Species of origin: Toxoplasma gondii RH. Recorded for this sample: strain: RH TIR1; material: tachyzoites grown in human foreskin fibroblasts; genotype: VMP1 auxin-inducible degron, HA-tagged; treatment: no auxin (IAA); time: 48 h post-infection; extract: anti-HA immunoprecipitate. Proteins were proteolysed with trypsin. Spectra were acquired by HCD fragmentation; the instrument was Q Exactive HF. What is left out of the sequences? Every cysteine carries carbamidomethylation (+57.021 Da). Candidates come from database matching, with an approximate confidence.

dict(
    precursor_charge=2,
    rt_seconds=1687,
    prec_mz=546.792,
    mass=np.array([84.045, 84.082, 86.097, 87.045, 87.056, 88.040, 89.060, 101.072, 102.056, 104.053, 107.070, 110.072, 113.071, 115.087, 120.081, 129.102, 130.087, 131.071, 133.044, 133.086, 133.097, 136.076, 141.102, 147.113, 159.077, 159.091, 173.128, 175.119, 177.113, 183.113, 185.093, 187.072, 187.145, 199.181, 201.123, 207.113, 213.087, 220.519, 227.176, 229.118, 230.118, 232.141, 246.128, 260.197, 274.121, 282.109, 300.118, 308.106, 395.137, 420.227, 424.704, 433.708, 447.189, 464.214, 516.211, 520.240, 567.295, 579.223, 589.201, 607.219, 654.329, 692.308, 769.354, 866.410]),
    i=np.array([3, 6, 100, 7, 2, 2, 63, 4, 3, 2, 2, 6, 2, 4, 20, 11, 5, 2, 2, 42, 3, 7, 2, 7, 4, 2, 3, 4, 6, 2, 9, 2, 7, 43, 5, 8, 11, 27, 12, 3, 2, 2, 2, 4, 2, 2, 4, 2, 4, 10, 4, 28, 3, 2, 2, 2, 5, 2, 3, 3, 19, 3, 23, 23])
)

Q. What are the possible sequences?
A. ILPDSFCLK, 99%

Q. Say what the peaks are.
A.
m/z 147.11: y1 +K
m/z 260.20: y2 +L
m/z 420.23: y3 +C
m/z 567.30: y4 +F
m/z 654.33: y5 +S
m/z 769.35: y6 +D
m/z 866.41: y7 +P
m/z 433.71: y7++
m/z 227.18: b2 +IL
m/z 129.10: y1-H2O
m/z 130.09: y1-NH3
m/z 424.70: y7-H2O++
m/z 199.18: a2
m/z 185.09: internal-PD-CO
m/z 213.09: internal-PD
m/z 246.13: internal-CL-CO
m/z 274.12: internal-CL
m/z 282.11: internal-PDS-H2O
m/z 300.12: internal-PDS
m/z 308.11: internal-FC
m/z 395.14: internal-SFC
m/z 447.19: internal-PDSF
m/z 607.22: internal-PDSFC
m/z 84.08: immonium K-NH3
m/z 86.10: immonium L/I
m/z 88.04: immonium D
m/z 120.08: immonium F
m/z 133.04: immonium C(cam)

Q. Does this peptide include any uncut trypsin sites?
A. No site was missed.